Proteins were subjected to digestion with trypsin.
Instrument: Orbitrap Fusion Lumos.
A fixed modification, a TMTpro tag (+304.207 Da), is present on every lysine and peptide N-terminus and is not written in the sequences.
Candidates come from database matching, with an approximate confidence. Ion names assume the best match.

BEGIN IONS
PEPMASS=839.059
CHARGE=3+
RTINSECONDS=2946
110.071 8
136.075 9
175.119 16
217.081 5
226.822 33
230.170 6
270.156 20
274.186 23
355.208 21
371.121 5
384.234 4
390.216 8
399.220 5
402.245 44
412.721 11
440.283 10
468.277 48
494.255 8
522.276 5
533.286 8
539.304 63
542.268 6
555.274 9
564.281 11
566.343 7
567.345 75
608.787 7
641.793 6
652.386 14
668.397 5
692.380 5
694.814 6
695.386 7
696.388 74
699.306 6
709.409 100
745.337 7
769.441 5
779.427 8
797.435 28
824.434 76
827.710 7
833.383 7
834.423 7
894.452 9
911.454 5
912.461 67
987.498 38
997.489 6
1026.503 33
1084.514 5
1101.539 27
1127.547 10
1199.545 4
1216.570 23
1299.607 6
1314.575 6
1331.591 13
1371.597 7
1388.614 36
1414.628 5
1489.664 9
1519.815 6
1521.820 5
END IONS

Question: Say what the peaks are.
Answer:
- y1+ +R, 175.119
- y2+ +V, 274.186
- y3+ +Q, 402.245
- y4+ +H, 539.304
- y4++, 270.156
- y5+ +L, 652.386
- y6+ +G, 709.409
- y6++, 355.208
- y7+ +D, 824.434
- y7++, 412.721
- y8+ +Y, 987.498
- y8++, 494.255
- y9+ +N, 1101.539
- y10+ +D, 1216.570
- y10++, 608.787
- y11+ +D, 1331.591
- y12+ +G, 1388.614
- y12++, 694.814
- y13+ +T, 1489.664
- y13++, 745.337
- b1+ +Y, 468.277
- b2+ +V, 567.345
- b3+ +E, 696.388
- b4+ +T, 797.435
- b5+ +D, 912.461
- b6+ +N, 1026.503
- b7+ +T, 1127.547
- b9+ +GD, 1299.607
- b10+ +D, 1414.628
- y3-H2O+, 384.234
- y4-NH3+, 522.276
- y6-NH3+, 692.380
- y9-NH3+, 1084.514
- y9-H2O++, 542.268
- y10-NH3+, 1199.545
- y11-NH3+, 1314.575
- y12-NH3+, 1371.597
- b4-H2O+, 779.427
- b5-H2O+, 894.452
- a1+, 440.283
- a3+, 668.397
- a4+, 769.441
- parent-NH3+++, 833.383
- internal-TD, 217.081
- immonium H, 110.071
- immonium Y, 136.075

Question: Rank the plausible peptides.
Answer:
#1 YVETDNTGDDNYDGLHQVR, probability 99%

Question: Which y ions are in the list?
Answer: y1, y2, y3, y4, y5, y6, y7, y8, y9, y10, y11, y12 and y13.